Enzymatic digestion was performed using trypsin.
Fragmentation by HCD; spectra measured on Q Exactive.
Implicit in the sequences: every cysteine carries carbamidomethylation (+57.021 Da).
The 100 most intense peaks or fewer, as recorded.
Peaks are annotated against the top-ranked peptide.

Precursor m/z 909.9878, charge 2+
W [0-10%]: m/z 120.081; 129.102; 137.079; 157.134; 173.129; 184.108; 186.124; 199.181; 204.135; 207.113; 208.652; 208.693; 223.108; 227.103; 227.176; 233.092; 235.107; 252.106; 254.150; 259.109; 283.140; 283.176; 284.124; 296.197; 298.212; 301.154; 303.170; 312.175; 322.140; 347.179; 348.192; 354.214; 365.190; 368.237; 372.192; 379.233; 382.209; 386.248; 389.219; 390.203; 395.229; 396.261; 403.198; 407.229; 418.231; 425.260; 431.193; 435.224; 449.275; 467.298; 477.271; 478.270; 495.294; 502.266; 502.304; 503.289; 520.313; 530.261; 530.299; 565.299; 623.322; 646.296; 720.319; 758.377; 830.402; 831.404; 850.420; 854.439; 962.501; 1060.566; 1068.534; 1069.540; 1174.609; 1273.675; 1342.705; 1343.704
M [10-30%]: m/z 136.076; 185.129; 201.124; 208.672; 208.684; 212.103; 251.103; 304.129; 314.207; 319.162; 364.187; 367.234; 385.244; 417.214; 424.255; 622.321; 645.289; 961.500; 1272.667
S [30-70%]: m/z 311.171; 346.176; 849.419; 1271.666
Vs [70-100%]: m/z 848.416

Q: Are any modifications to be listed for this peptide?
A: No reportable modification.

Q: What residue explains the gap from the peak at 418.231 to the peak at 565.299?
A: The step is 147.068; phenylalanine (F) has residue mass 147.068 and matches it.

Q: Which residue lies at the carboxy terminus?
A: Lysine, K.

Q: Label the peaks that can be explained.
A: 204.135 y2 +GK, 319.162 y3 +D, 418.231 y4 +V, 565.299 y5 +F, 622.321 y6 +G, 848.416 y8 +PE, 961.500 y9 +I, 1060.566 y10 +V, 1174.609 y11 +N, 1271.666 y12 +P, 1342.705 y13 +A, 251.103 b2 +YS, 364.187 b3 +I, 477.271 b4 +L, 129.102 y1-H2O, 186.124 y2-H2O, 301.154 y3-H2O, 830.402 y8-H2O, 233.092 b2-H2O, 346.176 b3-H2O, 530.299 b5-H2O, 223.108 a2, 449.275 a4, 157.134 int. LA-CO, 173.129 int. SI-CO, 184.108 int. PN-CO, 185.129 int. LA, 199.181 int. IL-CO, 201.124 int. SI, 212.103 int. PN, 227.103 int. PE, 227.176 int. IL, 283.140 int. APN, 284.124 int. PEG, 296.197 int. SIL-H2O, 298.212 int. ILA, 311.171 int. PNV, 314.207 int. SIL, 382.209 int. APNV, 385.244 int. SILA, 424.255 int. PNVI, 431.193 int. PEGF, 530.261 int. PEGFV, 645.289 int. PEGFVD, 120.081 immonium F, 136.076 immonium Y, 137.079 immonium Y isotope, 252.106 b2 isotope, 312.175 int. PNV isotope, 347.179 b3-H2O isotope, 365.190 b3 isotope, 386.248 int. SILA isotope, 425.260 int. PNVI isotope, 478.270 b4 isotope, 623.322 y6 isotope, 646.296 int. PEGFVD isotope, 831.404 y8-H2O isotope, 849.419 y8 isotope, 850.420 y8 2nd isotope, 962.501 y9 isotope, 1272.667 y12 isotope, 1273.675 y12 2nd isotope, 1343.704 y13 isotope

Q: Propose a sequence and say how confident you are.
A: YSILAPNVIPEGFVDGK (near certain)

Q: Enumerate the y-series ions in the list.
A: y2, y3, y4, y5, y6, y8, y9, y10, y11, y12 and y13.

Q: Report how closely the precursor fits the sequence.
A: From the calculated m/z, 909.9855, an error of +2.6 ppm follows.

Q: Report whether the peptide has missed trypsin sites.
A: None present.

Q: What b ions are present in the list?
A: b2, b3 and b4.